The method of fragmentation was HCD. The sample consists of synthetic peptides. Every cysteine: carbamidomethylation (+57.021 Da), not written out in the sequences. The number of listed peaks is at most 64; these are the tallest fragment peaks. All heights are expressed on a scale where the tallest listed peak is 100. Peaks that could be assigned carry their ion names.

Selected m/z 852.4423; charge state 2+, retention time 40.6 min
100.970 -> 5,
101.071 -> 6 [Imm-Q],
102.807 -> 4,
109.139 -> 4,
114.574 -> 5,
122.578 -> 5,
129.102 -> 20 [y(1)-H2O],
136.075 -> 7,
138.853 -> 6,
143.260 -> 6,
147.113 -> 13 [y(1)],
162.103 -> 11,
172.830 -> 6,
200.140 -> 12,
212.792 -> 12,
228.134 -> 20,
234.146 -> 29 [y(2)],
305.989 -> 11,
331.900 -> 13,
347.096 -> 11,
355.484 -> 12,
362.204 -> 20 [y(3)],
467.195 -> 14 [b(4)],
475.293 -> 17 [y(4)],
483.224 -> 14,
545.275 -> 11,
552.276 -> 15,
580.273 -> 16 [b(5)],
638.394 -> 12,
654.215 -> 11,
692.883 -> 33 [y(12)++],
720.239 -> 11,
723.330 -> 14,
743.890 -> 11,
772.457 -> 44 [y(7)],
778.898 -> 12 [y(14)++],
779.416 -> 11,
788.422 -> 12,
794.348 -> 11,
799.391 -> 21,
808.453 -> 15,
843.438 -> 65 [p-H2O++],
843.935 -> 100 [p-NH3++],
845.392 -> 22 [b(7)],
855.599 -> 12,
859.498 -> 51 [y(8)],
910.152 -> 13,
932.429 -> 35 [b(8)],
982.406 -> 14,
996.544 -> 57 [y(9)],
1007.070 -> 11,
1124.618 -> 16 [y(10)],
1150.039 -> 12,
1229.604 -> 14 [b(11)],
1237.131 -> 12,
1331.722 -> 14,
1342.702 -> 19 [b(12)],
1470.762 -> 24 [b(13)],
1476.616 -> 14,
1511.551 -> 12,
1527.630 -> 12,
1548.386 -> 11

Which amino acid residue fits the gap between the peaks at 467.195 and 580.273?
Measured gap 113.078 versus residue mass 113.084: a match to leucine or isoleucine (L/I).

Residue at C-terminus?
Lysine, symbol K.

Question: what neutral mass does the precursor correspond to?
1702.870 Da, where the mass equals 2 times (m/z − 1.00728).

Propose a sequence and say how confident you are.
FGDFLQHSPSILQSK 99%

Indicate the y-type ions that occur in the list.
y1, y2, y3, y4, y7, y8, y9, y10, y12 and y14.

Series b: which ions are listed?
b4, b5, b7, b8, b11, b12 and b13.

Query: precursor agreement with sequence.
The expected m/z is 852.4412, making the error +1.3 ppm.

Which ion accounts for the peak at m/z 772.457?
m/z 772.457: y(7), the last 7 residues (PSILQSK), charge 1+.